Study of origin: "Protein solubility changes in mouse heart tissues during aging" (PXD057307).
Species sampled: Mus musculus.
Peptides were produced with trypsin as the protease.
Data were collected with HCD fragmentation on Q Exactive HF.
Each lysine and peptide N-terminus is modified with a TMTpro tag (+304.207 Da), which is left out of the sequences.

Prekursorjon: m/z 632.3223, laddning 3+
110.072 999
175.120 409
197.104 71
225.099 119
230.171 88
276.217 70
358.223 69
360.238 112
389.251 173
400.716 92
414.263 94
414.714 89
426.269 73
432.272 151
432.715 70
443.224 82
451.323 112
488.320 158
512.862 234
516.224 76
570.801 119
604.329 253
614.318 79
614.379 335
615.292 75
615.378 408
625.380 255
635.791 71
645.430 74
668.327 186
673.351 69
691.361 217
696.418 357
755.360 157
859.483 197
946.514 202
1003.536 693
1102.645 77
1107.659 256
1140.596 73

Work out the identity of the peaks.
175.120,y1 +R
389.251,y3 +TI
488.320,y4 +V
625.380,y5 +H
696.418,y6 +A
859.483,y7 +Y
946.514,y8 +S
1003.536,y9 +G
1140.596,y10 +H
570.801,y10++
614.318,y11++ +S
668.327,b3 +M(ox)TD
755.360,b4 +S
635.791,b9++
604.329,b3-CH4SO
691.361,b4-CH4SO
197.104,SH-CO internal
225.099,SH internal
110.072,H immonium

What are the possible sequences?
M(ox)TDSHGSYAHVTIR - 99%